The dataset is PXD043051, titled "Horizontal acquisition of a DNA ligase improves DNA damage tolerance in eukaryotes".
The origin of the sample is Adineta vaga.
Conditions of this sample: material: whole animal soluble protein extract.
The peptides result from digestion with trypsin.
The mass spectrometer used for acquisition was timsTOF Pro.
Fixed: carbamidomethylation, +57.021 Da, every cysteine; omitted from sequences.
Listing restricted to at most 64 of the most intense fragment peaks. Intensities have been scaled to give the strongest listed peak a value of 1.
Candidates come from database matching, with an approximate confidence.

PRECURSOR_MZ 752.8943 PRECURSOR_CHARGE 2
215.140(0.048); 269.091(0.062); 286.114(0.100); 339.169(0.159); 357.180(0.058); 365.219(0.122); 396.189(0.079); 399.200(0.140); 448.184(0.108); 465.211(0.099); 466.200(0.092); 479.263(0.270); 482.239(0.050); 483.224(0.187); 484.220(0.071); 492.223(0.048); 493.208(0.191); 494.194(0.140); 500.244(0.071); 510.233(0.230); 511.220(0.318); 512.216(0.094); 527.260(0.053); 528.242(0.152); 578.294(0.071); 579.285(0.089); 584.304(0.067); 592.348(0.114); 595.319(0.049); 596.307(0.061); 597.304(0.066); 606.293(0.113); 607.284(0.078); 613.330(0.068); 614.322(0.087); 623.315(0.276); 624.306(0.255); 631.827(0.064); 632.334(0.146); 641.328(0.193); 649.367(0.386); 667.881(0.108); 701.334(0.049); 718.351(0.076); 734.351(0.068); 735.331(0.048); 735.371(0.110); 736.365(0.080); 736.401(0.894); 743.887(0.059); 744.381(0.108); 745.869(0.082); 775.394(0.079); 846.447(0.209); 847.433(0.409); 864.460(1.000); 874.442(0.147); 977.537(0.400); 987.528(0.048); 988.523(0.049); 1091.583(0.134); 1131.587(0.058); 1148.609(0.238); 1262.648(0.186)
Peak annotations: a2 at 215.140, internal NGN at 286.114, b3-H2O at 339.169, b3 at 357.180, y3 at 365.219, b4-H2O at 396.189, internal LNGN at 399.200, b5-H2O at 510.233, b5-NH3 at 511.220, b5 at 528.242, b6-H2O at 623.315, b6-NH3 at 624.306, y12²⁺ at 631.827, b6 at 641.328, p-H2O²⁺ at 743.887, p-NH3²⁺ at 744.381, y8-H2O at 846.447, y8-NH3 at 847.433, y8 at 864.460, y9 at 977.537, y10 at 1091.583, y11-NH3 at 1131.587, y11 at 1148.609, y12 at 1262.648
Proposed sequence: ELNGNIEAGLT(fo)FAK (prob. 35%)
Measured neutral mass: 1503.774 Da